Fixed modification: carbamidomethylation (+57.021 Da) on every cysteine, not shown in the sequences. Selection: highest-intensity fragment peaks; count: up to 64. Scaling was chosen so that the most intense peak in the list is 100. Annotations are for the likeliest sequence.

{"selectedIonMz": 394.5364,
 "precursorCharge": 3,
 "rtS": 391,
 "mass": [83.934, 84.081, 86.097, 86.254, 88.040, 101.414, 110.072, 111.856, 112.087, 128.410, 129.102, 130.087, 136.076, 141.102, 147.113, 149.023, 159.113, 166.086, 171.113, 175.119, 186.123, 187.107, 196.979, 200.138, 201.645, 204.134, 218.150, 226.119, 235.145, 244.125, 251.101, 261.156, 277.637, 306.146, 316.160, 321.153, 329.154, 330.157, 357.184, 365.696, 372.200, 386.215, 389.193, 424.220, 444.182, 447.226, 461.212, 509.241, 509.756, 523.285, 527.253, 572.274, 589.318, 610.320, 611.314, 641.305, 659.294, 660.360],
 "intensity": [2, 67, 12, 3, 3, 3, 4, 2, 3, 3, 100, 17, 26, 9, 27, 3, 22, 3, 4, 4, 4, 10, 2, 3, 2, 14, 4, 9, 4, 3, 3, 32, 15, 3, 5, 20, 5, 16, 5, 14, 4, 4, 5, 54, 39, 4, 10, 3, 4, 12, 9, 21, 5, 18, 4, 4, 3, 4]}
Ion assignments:
* 84.081 = immonium K-NH3
* 88.040 = immonium D
* 112.087 = immonium R-NH3
* 129.102 = y1-H2O
* 130.087 = y1-NH3
* 136.076 = immonium Y
* 147.113 = y1
* 186.123 = y2-H2O
* 187.107 = y2-NH3
* 204.134 = y2
* 244.125 = y3-NH3
* 261.156 = y3
* 277.637 = b5-H2O(2+)
* 321.153 = b6-H2O(2+)
* 329.154 = b3
* 330.157 = b6(2+)
* 424.220 = y4
* 444.182 = b4
* 447.226 = y9-NH3(2+)
* 509.241 = b10-H2O(2+)
* 523.285 = y5
* 572.274 = b5
* 610.320 = y6
* 641.305 = b6-H2O
Suggested sequence: RDGDKSVYGGK, 0.99
PTMs: none
Matched intensity: 74%
Precursor neutral mass: 1180.587 Da
Stretches of unproven order: R1-G3

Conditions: The digesting enzyme was trypsin.